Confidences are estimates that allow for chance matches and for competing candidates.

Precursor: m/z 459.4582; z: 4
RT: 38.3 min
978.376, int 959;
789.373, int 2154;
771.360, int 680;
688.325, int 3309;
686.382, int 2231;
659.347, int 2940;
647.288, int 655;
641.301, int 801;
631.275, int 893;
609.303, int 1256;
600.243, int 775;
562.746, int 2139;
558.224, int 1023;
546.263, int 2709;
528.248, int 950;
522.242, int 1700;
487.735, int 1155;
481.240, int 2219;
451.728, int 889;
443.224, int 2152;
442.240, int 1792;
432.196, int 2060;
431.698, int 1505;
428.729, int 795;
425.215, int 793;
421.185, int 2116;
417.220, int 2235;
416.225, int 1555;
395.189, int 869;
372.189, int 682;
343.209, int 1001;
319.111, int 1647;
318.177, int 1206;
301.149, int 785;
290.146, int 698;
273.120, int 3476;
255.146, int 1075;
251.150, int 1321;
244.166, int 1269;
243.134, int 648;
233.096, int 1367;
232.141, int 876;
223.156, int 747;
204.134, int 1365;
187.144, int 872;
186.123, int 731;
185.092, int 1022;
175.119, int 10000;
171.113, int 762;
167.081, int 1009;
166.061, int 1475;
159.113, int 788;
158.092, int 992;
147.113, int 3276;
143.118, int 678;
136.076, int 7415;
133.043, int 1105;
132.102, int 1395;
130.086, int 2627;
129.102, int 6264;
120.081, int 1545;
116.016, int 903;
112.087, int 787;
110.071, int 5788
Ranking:
- LQHHIC[+57.0215]ANC[+57.0215]GYYNGK 0.90
Mods: carbamidomethylation on C6 and carbamidomethylation on C9 | Formula: C78H115N25O23S2 | Backbone bonds with an ion: 5 of 14 | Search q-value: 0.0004 | Neutral mass: 1833.804 Da
Fragment ions: 110.07 (imm H), 129.10 (y1-H2O), 130.09 (y1-NH3), 133.04 (imm C(cam)), 136.08 (imm Y), 147.11 (y1), 186.12 (y2-H2O), 204.13 (y2), 301.15 (y3-NH3), 318.18 (y3), 481.24 (y4), 487.74 (b8²⁺)

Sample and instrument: Sampled organism(s): Dehalobacter restrictus. Sonication lysis, ultracentrifugation into soluble and membrane fractions, RapiGest, reduction/alkylation, Trypsin/LysC digestion, C18 stage tip; nanoLC C18 150 min gradient on Orbitrap Exploris 480, DDA top10 HCD. Protease: trypsin. Precursors were fragmented using HCD; instrument: Orbitrap Exploris 480.